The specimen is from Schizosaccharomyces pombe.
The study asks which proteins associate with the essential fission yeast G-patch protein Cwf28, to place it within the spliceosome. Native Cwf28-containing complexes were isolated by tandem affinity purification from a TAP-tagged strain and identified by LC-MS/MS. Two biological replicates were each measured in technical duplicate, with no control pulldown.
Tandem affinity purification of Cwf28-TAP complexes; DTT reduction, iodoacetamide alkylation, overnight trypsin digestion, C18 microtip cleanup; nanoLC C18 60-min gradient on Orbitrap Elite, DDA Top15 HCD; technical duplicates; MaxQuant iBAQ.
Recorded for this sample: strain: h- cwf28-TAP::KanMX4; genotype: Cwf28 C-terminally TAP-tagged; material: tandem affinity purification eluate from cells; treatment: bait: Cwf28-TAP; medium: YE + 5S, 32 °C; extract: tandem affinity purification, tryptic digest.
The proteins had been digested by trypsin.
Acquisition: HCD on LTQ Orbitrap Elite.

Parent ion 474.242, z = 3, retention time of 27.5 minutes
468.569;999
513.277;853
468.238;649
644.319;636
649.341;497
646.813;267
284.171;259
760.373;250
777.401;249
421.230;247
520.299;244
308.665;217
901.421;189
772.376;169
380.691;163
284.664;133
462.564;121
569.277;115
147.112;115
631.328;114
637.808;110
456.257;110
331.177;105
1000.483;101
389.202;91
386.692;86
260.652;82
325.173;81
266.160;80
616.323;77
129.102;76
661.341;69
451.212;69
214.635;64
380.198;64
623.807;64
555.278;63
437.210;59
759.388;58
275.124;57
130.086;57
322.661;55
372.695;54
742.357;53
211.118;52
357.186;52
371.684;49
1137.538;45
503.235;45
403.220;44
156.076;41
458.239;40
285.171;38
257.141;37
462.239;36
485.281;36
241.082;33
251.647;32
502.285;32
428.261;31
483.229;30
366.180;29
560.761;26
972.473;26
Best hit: AREVGMQEVHHK 0.99
Modifications: none
Chemical formula: C59H97N21O18S
Monoisotopic mass: 1419.7041 Da
Matched intensity: 82%
Bonds covered: 9 of 11
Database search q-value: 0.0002
Protein match: Elongator complex protein 3 (elp3, O14023)
Position in protein: 400-411
What each peak is: y(1)-H2O = 129.102 | y(1)-NH3 = 130.086 | y(1) = 147.112 | y(3) 2+ = 211.118 | b(5) 2+ = 257.141 | y(4) 2+ = 260.652 | y(2)-H2O = 266.160 | int(HH) = 275.124 | y(2) = 284.171 | b(6) 2+ = 322.661 | y(5) 2+ = 325.173 | b(3) = 357.186 | y(6)-H2O 2+ = 380.198 | y(6)-NH3 2+ = 380.691 | b(7) 2+ = 386.692 | y(6) 2+ = 389.202 | y(3)-H2O = 403.220 | y(3) = 421.230 | a(4) = 428.261 | b(8) 2+ = 451.212 | b(4) = 456.257 | precursor-H2O 3+ = 468.238 | precursor-NH3 3+ = 468.569 | y(8) 2+ = 483.229 | a(5) = 485.281 | y(4)-H2O = 502.285 | int(EVHH) = 503.235 | b(5) = 513.277 | y(4) = 520.299 | b(10)-NH3 2+ = 560.761 | b(10) 2+ = 569.277 | a(6) = 616.323 | y(5)-H2O = 631.328 | b(11) 2+ = 637.808 | b(6) = 644.319 | y(5) = 649.341 | y(6)-H2O = 759.388 | y(6)-NH3 = 760.373 | b(7) = 772.376 | y(6) = 777.401 | b(8) = 901.421 | b(9) = 1000.483 | b(10) = 1137.538